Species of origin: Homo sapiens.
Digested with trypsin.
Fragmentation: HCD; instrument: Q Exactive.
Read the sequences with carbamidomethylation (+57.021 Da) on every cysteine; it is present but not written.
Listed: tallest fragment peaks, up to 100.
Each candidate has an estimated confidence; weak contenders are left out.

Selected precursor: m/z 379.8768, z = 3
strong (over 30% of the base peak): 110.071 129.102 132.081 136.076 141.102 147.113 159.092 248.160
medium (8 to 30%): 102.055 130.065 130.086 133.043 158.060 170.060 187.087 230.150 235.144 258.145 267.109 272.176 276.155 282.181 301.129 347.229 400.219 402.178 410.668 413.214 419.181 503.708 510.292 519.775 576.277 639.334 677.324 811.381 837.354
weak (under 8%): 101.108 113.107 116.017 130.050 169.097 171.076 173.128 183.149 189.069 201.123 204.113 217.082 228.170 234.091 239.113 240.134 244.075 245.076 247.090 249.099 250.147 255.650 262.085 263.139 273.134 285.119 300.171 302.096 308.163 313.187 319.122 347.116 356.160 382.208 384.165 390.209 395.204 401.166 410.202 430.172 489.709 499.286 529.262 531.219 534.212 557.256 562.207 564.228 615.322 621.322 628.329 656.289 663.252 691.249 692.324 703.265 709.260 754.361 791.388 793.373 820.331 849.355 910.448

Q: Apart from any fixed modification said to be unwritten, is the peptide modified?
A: Yes. On the peptide: deamidation on N5.

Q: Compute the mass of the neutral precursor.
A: Neutral mass: 1136.609 Da; formula: (m/z − 1.00728) × 3.

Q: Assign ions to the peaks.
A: {"imm(K)": 101.108, "imm(E)": 102.055, "y1-18": 129.102, "y1-17": 130.086, "imm(Y)": 136.076, "y1": 147.113, "b2": 228.170, "y2-18": 230.150, "y2": 248.160, "b5(2+)": 250.147, "y4(2+)": 255.650, "int GN[Deamidated]E": 302.096, "y3": 347.229, "int KVGN[Deamidated]": 400.219, "int VGN[Deamidated]E": 401.166, "b5": 499.286, "y4": 510.292, "y9(2+)": 519.775, "y5-18": 621.322, "b6": 628.329, "y5": 639.334, "y6": 754.361, "b7": 791.388, "y7-18": 793.373, "y7": 811.381, "y8": 910.448}

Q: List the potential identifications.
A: VKVGN[Deamidated]EYVTK
Confidence: high
Other possibilities: none close

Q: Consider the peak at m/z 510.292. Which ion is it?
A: Ion y4 is the peak at m/z 510.292: the last 4 residues (YVTK), charge 1+.

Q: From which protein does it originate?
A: Myosin-2 (MYH2, Q9UKX2), residues 407 to 416 (not unique: other genes encoding it, 6).

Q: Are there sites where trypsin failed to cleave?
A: The number of missed sites is 1: after K2.